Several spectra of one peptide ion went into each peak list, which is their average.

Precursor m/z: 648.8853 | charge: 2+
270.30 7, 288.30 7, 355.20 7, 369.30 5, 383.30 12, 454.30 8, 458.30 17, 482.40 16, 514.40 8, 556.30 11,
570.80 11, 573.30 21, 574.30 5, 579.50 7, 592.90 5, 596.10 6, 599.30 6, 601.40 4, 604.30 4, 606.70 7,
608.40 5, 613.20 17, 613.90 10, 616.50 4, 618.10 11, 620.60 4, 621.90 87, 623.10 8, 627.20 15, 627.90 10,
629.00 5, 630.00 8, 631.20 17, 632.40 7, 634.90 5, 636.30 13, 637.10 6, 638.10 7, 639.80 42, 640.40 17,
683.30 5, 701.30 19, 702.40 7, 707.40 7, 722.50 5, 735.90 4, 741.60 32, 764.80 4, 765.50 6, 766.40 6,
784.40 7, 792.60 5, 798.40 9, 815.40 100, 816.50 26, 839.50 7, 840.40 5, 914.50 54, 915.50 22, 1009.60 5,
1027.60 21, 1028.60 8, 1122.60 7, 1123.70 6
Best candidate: VGILVNQDGLLR
Conf.: 99%
Modifications: none; Formula: C57H101N17O17; Calculated mass: 1295.7561 Da; From protein: Probable UTP--glucose-1-phosphate uridylyltransferase (SPCC794.10, O59819); Position in protein: 280-291; Taxon: Schizosaccharomyces pombe; Order taken from the database: G9-L10
Annotation:
| m/z | ion |
|---|---|
| 288.30 | y2 |
| 458.30 | y4 |
| 573.30 | y5 |
| 701.30 | y6 |
| 815.40 | y7 |
| 914.50 | y8 |
| 1027.60 | y9 |
| 514.40 | y9^2+ |
| 570.80 | y10^2+ |
| 599.30 | y11^2+ |
| 383.30 | b4 |
| 482.40 | b5 |
| 839.50 | b8 |
| 1122.60 | b11 |
| 556.30 | y5-NH3 |
| 683.30 | y6-H2O |
| 798.40 | y7-NH3 |
| 707.40 | b7-NH3 |
| 355.20 | a4 |
| 454.30 | a5 |
| 639.80 | prec-H2O^2+ |
| 574.30 | y5 iso1 |
| 702.40 | y6 iso1 |
| 816.50 | y7 iso1 |
| 915.50 | y8 iso1 |
| 1028.60 | y9 iso1 |

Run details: Taxon: Schizosaccharomyces pombe. The fragments were produced by CID. Fragment tolerance: 0.5 m/z.